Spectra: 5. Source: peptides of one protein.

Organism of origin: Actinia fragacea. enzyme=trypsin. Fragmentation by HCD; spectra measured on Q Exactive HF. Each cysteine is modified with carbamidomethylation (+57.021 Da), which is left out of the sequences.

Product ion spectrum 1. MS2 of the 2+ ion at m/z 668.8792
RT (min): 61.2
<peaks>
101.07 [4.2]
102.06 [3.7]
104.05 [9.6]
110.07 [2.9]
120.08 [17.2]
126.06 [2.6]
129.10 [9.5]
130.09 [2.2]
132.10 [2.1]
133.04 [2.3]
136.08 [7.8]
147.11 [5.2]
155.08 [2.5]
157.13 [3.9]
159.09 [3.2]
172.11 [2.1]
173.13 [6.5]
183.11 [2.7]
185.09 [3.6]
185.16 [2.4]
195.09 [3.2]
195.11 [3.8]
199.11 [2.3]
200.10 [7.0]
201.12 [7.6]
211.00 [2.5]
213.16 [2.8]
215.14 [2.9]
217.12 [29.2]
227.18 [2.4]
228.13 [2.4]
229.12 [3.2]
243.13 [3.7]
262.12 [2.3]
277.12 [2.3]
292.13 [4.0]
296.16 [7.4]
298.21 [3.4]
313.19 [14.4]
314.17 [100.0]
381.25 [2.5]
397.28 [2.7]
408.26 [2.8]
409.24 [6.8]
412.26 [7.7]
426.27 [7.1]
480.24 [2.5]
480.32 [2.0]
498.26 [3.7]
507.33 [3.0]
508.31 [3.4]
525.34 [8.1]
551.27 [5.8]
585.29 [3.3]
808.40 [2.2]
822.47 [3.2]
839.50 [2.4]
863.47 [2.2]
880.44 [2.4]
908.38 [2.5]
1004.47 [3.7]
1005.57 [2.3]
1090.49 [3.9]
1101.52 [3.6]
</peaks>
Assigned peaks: 217.12 (y2), 314.17 (y3), 498.26 (y5), 585.29 (y6), 200.10 (b2), 313.19 (b3), 426.27 (b4), 525.34 (b5), 839.50 (b8), 102.06 (y1-H2O), 199.11 (y2-H2O), 480.24 (y5-H2O), 296.16 (b3-NH3), 408.26 (b4-H2O), 409.24 (b4-NH3), 507.33 (b5-H2O), 508.31 (b5-NH3), 822.47 (b8-NH3), 1005.57 (b10-H2O), 101.07 (a1), 172.11 (a2), 185.09 (int SP), 185.16 (int LV-CO), 195.11 (int PP), 213.16 (int LV), 227.18 (int IL), 228.13 (int LN), 298.21 (int AIL), 397.28 (int AILV)
Possible identities:
1. QAILVLNSPSPPT, 99%

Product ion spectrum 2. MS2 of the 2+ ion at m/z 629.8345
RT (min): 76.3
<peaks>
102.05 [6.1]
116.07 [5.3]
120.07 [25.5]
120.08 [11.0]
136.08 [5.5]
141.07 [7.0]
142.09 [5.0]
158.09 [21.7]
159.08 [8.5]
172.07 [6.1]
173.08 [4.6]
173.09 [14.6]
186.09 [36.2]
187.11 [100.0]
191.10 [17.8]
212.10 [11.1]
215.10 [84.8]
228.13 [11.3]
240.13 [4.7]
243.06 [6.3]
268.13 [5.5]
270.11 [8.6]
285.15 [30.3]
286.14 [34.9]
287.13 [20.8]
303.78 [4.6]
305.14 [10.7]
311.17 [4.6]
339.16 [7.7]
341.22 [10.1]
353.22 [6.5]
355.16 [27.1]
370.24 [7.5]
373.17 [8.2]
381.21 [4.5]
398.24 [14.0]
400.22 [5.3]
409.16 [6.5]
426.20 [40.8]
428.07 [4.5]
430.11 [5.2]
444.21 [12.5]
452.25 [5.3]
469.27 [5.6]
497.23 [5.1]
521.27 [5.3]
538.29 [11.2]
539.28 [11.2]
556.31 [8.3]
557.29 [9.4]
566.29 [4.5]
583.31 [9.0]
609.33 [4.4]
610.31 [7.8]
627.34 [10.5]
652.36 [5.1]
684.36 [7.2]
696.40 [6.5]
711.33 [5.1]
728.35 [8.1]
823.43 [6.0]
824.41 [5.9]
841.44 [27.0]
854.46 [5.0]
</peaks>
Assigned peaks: 120.07 (y1), 191.10 (y2), 305.14 (y3), 215.10 (b2), 286.14 (b3), 373.17 (b4), 444.21 (b5), 557.29 (b6), 728.35 (b8), 841.44 (b9), 102.05 (y1-H2O), 173.09 (y2-H2O), 287.13 (y3-H2O), 400.22 (y4-H2O), 627.34 (y6-H2O), 684.36 (y7-H2O), 268.13 (b3-H2O), 355.16 (b4-H2O), 426.20 (b5-H2O), 539.28 (b6-H2O), 711.33 (b8-NH3), 823.43 (b9-H2O), 824.41 (b9-NH3), 187.11 (a2), 141.07 (int AS-H2O), 158.09 (int NA-CO), 159.08 (int AS), 172.07 (int GN), 186.09 (int NA), 228.13 (int NL), 285.15 (int LGN), 341.22 (int NLI), 398.24 (int LGNL)
Possible identities:
1. DVASALGNLINAT, 99%

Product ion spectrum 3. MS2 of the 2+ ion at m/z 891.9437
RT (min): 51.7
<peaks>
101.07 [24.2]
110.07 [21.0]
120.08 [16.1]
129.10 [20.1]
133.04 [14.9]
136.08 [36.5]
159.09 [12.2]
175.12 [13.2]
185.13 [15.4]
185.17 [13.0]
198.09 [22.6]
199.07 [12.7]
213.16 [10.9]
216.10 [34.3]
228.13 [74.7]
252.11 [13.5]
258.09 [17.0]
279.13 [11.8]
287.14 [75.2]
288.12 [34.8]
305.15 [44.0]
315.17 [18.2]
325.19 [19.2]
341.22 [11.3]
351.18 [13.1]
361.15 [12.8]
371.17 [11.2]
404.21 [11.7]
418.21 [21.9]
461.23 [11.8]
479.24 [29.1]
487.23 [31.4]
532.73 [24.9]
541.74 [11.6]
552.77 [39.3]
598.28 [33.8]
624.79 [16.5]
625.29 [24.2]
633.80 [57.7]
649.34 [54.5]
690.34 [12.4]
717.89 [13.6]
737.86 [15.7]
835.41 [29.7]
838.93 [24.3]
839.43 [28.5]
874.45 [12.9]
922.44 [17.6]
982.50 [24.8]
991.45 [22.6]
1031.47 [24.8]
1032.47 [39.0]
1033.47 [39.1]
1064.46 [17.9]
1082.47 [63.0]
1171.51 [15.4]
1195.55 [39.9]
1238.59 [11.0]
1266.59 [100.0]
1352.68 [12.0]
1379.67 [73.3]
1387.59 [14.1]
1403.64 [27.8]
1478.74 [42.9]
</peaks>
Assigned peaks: 305.15 (y3), 404.21 (y4), 252.11 (b2), 351.18 (b3), 479.24 (b4), 649.34 (b6), 835.41 (b8), 418.21 (b8²⁺), 922.44 (b9), 1082.47 (b10), 541.74 (b10²⁺), 1195.55 (b11), 598.28 (b11²⁺), 1266.59 (b12), 633.80 (b12²⁺), 1379.67 (b13), 690.34 (b13²⁺), 1478.74 (b14), 287.14 (y3-H2O), 288.12 (y3-NH3), 1064.46 (b10-H2O), 532.73 (b10-H2O²⁺), 624.79 (b12-H2O²⁺), 625.29 (b12-NH3²⁺), 1238.59 (a12), 185.13 (int IA), 185.17 (int LV-CO), 198.09 (int QS-H2O), 213.16 (int LV), 216.10 (int QS), 228.13 (int VQ), 315.17 (int VQS), 341.22 (int LVQ), 361.15 (int SCI), 101.07 (Imm-Q), 110.07 (Imm-H), 133.04 (Imm-C(cam))
Possible identities:
1. HNVQGLGESCIALVQSA, 99%

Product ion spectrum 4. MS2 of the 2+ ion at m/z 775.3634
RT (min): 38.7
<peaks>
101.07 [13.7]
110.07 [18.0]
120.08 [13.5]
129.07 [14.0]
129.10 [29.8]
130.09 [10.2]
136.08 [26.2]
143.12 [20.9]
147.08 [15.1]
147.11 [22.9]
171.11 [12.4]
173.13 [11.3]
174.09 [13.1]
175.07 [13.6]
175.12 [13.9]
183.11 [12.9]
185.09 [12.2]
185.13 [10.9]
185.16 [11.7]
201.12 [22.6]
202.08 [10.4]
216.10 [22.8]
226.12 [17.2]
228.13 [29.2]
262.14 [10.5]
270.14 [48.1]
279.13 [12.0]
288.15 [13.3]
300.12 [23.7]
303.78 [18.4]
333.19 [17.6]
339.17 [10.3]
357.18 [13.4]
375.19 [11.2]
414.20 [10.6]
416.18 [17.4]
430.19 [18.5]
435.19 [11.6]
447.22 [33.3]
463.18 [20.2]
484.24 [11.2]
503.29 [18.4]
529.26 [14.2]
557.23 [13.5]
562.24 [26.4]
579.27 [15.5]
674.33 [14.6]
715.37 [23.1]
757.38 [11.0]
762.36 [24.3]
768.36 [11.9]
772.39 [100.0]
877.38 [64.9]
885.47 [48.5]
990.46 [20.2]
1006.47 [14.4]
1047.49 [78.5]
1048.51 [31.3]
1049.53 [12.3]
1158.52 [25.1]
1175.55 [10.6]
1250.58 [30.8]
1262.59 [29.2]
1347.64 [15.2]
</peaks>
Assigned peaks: 147.11 (y1), 262.14 (y2), 447.22 (y4), 562.24 (y5), 762.36 (y7), 877.38 (y8), 990.46 (y9), 1047.49 (y10), 1175.55 (y11), 1262.59 (y12), 175.07 (b2), 288.15 (b3), 375.19 (b4), 129.10 (y1-H2O), 130.09 (y1-NH3), 430.19 (y4-NH3), 1158.52 (y11-NH3), 579.27 (y11-H2O²⁺), 270.14 (b3-H2O), 357.18 (b4-H2O), 147.08 (a2), 414.20 (int QGID), 101.07 (Imm-Q)
Possible identities:
1. SSLSQGIDSIDNADK, 90%

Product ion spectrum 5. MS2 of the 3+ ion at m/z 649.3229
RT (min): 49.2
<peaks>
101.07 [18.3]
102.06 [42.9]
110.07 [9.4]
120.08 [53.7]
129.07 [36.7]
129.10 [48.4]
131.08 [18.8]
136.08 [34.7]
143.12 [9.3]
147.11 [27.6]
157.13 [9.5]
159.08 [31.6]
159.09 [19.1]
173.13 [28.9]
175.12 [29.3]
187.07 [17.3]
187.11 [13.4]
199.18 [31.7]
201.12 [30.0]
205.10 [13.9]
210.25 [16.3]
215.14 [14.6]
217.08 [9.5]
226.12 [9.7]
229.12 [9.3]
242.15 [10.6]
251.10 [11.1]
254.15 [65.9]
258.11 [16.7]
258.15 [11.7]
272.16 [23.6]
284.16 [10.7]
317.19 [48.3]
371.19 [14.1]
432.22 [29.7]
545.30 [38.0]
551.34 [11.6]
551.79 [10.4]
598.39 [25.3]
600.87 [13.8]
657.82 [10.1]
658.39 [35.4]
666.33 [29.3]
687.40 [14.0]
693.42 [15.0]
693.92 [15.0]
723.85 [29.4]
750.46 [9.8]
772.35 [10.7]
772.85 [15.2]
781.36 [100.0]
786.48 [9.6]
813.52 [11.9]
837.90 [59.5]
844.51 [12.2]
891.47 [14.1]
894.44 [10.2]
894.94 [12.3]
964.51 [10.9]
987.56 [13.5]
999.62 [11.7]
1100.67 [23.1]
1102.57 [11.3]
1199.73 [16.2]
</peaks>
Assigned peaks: 175.12 (y1), 317.19 (y3), 432.22 (y4), 545.30 (y5), 658.39 (y6), 786.48 (y7), 987.56 (y9), 551.79 (y10²⁺), 666.33 (y12²⁺), 723.85 (y13²⁺), 781.36 (y14²⁺), 837.90 (y15²⁺), 894.44 (y16²⁺), 159.08 (b2), 272.16 (b3), 657.82 (y12-NH3²⁺), 772.35 (y14-H2O²⁺), 772.85 (y14-NH3²⁺), 254.15 (b3-H2O), 131.08 (a2), 173.13 (int SL-CO), 187.07 (int DA), 201.12 (int SL), 229.12 (int LD), 258.11 (int DAA), 371.19 (int LDAA), 894.94 (y16²⁺ iso1)
Possible identities:
1. ASLLDDNDDSNKLLDAAR, 99%

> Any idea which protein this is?
Talin-2-like (LOC116304195, A0A6P8IU60, Actinia tenebrosa).